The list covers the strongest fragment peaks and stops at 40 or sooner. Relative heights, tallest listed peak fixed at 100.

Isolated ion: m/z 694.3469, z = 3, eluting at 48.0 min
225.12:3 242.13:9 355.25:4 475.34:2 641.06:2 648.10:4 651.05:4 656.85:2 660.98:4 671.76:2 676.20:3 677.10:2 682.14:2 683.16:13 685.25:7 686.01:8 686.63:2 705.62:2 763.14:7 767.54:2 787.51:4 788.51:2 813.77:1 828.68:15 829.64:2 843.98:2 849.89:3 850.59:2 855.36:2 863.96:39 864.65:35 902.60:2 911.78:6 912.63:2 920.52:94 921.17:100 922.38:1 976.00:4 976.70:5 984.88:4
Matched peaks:
  225.12 b2-NH3
  242.13 b2
  355.25 b3
  641.06 y11^2
  648.10 b11^2
  705.62 y12^2
  763.14 y13^2
  787.51 y7
  788.51 y7 iso1
  828.68 y14^2
  863.96 y15^2
  902.60 y8
  920.52 y16^2
Shortlist:
* LQIAMDESYKDPTNIQSK (prob. 0.99)
Molecular formula: C89H145N23O32S | Calculated monoisotopic mass: 2080.0147 Da | Error: +2.0 ppm | Backbone bonds with an ion: 8 of 17 | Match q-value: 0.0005

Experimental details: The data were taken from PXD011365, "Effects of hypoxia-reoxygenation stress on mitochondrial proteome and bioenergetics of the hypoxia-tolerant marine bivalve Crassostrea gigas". The sample under study is from Magallana gigas. The sample: material: gill mitochondria. Digestion: trypsin. Ions fragmented via CID. Fragment tolerance: 0.5 m/z.